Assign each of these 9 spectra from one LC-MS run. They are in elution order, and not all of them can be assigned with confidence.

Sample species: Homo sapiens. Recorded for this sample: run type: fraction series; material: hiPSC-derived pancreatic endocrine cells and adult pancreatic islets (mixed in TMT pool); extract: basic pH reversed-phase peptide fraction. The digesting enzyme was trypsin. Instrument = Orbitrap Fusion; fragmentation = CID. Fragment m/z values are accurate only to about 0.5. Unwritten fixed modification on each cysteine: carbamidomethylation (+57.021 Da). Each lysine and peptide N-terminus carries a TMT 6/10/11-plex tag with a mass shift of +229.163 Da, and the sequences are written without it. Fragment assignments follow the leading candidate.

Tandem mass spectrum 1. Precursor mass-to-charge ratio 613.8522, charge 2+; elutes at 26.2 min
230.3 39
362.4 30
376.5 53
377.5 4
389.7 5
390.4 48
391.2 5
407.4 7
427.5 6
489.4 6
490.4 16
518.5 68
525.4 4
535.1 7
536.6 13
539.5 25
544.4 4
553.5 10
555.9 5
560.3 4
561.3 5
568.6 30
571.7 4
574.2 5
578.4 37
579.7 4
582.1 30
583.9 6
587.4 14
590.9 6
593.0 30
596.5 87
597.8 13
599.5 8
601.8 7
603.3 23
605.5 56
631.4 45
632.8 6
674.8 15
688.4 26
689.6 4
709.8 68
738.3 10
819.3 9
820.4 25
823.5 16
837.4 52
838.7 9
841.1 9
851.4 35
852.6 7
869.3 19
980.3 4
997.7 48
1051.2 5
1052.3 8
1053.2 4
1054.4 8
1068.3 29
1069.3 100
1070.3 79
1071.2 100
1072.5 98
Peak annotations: nothing assigned
Proposed peptide: not identified

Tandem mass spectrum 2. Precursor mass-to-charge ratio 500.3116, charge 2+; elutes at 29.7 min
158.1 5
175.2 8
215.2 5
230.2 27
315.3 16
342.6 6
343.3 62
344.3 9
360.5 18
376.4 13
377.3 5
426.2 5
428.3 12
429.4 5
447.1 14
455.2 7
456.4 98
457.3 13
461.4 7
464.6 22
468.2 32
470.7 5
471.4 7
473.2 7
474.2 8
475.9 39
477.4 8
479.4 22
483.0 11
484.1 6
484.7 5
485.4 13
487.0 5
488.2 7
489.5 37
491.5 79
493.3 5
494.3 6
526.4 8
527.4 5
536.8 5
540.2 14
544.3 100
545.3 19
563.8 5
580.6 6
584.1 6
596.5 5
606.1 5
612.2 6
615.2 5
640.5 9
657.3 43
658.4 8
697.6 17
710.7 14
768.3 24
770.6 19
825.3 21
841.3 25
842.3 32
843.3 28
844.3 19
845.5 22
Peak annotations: 175.2 = y1 +R | 447.1 = y4 +SGQ | 544.3 = y5 +P | 657.3 = y6 +L | 343.3 = b1 +L | 456.4 = b2 +L | 640.5 = b4 +PS | 697.6 = b5 +G | 158.1 = y1-NH3 | 526.4 = y5-H2O | 315.3 = a1 | 428.3 = a2 | 491.5 = parent-H2O²⁺ | 457.3 = b2 iso1 | 545.3 = y5 iso1 | 658.4 = y6 iso1
Proposed peptide: LLPSGQR (low, 55%); or LIPSGAGR (very low, 30%)

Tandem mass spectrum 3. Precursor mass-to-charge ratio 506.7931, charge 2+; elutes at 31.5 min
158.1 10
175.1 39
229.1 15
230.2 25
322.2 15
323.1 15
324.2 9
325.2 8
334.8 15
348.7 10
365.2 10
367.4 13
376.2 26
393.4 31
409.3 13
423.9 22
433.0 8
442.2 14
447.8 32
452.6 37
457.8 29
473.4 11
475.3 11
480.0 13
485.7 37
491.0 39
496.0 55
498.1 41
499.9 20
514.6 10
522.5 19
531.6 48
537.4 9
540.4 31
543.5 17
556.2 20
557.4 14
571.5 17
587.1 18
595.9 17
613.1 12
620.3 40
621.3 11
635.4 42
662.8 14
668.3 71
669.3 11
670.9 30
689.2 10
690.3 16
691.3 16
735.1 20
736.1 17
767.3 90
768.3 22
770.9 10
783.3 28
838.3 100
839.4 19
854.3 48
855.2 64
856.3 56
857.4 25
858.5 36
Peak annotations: 175.1 = y1 +R | 322.2 = y2 +F | 620.3 = y6 | 838.3 = b6 | 158.1 = y1-NH3 | 376.2 = y3-NH3 | 365.2 = a1 | 393.4 = y3 or b1 | 498.1 = parent-H2O²⁺ | 621.3 = y6 iso1 | 839.4 = b6 iso1
Proposed peptide: YGVAAFR (very low, 35%)

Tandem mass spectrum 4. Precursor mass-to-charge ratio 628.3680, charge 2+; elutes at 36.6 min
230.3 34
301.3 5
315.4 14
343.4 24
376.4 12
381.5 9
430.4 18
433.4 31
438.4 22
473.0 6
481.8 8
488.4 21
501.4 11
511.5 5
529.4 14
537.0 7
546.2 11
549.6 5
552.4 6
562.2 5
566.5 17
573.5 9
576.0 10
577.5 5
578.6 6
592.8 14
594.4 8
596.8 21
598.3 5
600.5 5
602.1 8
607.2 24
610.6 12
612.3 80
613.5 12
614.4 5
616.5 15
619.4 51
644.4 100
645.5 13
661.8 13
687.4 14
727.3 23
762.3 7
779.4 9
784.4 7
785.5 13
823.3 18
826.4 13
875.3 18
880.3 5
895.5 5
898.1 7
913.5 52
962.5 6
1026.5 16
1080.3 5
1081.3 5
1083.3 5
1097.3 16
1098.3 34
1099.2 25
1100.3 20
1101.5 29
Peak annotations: nothing assigned
Proposed peptide: no reliable match

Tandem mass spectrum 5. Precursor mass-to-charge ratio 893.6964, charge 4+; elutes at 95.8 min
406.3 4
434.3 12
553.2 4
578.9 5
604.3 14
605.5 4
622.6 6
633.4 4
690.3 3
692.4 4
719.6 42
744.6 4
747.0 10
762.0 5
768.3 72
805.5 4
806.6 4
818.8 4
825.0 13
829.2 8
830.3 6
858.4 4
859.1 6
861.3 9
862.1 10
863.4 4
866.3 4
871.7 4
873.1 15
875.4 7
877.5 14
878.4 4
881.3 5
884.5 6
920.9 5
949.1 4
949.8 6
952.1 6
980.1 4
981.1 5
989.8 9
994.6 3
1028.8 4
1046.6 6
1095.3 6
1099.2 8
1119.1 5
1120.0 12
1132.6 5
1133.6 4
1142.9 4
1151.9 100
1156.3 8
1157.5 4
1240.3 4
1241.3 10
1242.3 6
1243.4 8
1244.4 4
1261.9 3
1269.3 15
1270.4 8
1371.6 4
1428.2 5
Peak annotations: nothing assigned
Proposed peptide: none found

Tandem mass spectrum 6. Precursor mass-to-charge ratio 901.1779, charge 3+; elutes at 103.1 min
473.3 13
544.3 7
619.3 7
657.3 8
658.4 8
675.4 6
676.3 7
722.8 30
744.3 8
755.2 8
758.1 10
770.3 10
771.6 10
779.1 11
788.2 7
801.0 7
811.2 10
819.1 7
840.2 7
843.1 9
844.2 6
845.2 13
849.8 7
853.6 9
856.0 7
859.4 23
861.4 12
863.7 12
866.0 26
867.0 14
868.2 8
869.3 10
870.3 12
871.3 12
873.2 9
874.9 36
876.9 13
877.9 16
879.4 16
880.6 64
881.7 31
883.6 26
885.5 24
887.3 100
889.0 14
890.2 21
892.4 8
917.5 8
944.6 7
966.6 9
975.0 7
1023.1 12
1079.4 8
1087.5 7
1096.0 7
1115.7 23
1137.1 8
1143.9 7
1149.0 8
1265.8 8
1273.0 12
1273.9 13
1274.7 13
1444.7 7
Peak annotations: 473.3 = y2 +PK | 944.6 = y4 +NK | 758.1 = y9²⁺ | 845.2 = y11²⁺ +SS | 966.6 = y13²⁺ +EN | 1023.1 = y14²⁺ +I | 1137.1 = y16²⁺ +NI | 544.3 = b3 +SLN | 657.3 = b4 +I | 770.3 = b5 +I | 879.4 = b14²⁺
Proposed peptide: SLNIIENSSAPICENKPK (fairly high, 90%)
Share of listed intensity explained: 12%; Backbone bonds with an ion: 8 of 17; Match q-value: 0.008; Order not fixed by the main ion series: S1-L2, E6-N7, A10-E14, N15-K16, P17-K18

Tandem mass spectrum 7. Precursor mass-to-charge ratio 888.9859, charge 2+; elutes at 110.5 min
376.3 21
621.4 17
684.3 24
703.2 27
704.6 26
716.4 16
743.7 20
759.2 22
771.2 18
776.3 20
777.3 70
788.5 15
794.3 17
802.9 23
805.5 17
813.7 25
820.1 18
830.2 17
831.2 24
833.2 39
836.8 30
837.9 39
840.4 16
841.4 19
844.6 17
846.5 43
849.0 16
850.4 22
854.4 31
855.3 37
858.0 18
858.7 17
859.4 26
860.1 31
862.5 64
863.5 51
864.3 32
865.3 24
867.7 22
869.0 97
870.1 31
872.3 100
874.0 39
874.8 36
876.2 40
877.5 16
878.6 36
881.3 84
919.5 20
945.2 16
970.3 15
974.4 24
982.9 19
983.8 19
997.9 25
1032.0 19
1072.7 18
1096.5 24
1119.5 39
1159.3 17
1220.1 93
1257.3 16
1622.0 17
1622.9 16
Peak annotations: nothing assigned
Proposed peptide: none found

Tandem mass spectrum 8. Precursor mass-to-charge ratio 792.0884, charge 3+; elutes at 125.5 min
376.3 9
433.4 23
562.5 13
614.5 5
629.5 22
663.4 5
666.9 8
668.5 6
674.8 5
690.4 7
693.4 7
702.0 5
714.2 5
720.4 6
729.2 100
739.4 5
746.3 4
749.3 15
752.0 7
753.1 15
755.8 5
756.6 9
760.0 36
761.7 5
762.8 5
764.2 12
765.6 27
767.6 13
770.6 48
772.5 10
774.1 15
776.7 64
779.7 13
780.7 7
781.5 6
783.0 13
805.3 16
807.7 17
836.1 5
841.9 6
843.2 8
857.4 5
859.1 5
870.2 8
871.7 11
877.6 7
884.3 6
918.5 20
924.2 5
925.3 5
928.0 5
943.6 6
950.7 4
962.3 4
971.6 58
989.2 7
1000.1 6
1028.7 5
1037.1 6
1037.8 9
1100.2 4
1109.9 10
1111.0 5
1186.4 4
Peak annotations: nothing assigned
Proposed peptide: unassigned

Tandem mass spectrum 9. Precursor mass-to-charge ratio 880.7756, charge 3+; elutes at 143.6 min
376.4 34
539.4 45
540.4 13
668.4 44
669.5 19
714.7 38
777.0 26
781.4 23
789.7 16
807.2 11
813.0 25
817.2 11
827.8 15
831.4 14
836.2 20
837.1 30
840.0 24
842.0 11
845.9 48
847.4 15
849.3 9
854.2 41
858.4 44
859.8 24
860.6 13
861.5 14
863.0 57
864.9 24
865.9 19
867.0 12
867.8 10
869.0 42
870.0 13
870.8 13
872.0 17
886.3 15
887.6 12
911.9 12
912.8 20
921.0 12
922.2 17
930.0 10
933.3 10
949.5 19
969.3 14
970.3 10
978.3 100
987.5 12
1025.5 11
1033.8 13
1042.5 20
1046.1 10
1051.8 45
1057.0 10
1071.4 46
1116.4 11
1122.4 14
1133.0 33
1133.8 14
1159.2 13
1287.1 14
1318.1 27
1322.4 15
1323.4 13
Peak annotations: 376.4 = y1 +K | 539.4 = y2 +Y | 668.4 = y3 +E | 781.4 = y4 +L | 912.8 = y13²⁺ | 1051.8 = b16²⁺ | 1133.0 = b17²⁺ +Y | 777.0 = b11-H2O²⁺ | 978.3 = b15-H2O²⁺ | 1042.5 = b16-H2O²⁺ | 540.4 = y2 iso1 | 669.5 = y3 iso1
Proposed peptide: EM(+15.99)DPVTQLYTM(+15.99)TSTLEYK (medium, 75%)